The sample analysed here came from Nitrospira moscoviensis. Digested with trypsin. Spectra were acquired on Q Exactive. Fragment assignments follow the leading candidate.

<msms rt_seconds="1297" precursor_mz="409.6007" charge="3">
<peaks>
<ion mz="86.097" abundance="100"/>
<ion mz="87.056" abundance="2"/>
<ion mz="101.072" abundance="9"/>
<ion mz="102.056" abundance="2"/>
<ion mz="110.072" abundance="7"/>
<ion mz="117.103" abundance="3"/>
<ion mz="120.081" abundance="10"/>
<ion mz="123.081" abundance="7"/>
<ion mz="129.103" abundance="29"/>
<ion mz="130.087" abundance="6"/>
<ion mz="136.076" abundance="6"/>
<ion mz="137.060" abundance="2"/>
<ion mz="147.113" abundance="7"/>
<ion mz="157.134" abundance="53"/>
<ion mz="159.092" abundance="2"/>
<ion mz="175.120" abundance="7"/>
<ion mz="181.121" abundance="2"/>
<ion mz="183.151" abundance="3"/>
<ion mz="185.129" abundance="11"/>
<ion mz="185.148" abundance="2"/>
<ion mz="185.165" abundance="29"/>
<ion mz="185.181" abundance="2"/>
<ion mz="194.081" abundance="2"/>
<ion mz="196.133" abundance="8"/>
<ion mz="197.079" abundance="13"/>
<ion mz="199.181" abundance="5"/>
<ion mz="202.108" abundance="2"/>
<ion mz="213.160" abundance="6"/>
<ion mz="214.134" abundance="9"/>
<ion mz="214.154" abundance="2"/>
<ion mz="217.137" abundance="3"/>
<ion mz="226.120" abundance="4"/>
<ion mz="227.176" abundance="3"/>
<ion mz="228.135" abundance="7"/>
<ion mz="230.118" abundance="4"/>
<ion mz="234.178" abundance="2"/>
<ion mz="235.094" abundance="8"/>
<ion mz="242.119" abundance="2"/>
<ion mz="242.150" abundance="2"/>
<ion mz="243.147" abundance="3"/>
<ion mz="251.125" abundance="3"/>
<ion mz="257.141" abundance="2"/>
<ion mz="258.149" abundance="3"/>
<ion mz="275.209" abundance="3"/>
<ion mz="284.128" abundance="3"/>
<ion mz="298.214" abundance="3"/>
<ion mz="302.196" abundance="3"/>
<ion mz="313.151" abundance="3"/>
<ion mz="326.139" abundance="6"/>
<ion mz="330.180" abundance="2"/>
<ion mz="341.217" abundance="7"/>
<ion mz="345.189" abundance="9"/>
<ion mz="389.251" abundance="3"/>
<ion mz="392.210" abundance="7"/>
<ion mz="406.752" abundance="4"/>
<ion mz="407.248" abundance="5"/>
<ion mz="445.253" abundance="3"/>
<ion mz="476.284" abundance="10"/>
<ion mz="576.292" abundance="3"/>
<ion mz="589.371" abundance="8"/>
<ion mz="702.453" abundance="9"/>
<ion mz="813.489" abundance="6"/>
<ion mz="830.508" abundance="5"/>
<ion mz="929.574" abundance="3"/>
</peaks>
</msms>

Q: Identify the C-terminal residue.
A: K = lysine.

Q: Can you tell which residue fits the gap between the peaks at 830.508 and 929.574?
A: The gap comes to 99.066. The residue that fits is valine (V), residue mass 99.068.

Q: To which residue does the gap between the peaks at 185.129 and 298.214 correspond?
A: A residue mass of 113.084, that of leucine or isoleucine (L/I), matches the observed gap of 113.085.

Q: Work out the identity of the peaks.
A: y1 = 147.11, y2 = 275.21, y3 = 389.25, y4 = 476.28, y5 = 589.37, y6 = 702.45, y7 = 830.51, y8 = 929.57, b2 = 185.13, b3 = 298.21, y1-H2O = 129.10, y1-NH3 = 130.09, y7-NH3 = 813.49, y7-H2O 2+ = 406.75, y7-NH3 2+ = 407.25, a2 = 157.13, int(LV-CO) = 185.17, int(IL-CO) = 199.18, int(LV) = 213.16, int(QL-CO) = 214.15, int(IL) = 227.18, int(VQ) = 228.14, int(QL) = 242.15, int(NK) = 243.15, int(SNK) = 330.18, int(LVQ) = 341.22, imm L/I = 86.10, imm N = 87.06, imm Q = 101.07

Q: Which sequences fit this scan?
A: AILVQLLSNKK
Probability correct: 0.99

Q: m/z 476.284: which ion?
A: m/z: 476.284 | Ion: y4 | Description: the last 4 residues (SNKK), charge 1+

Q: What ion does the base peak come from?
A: The signal at m/z 86.097 is annotated imm L/I: the immonium ion of leucine or isoleucine.

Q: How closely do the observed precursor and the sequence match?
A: The expected m/z is 409.5992, making the error +3.6 ppm.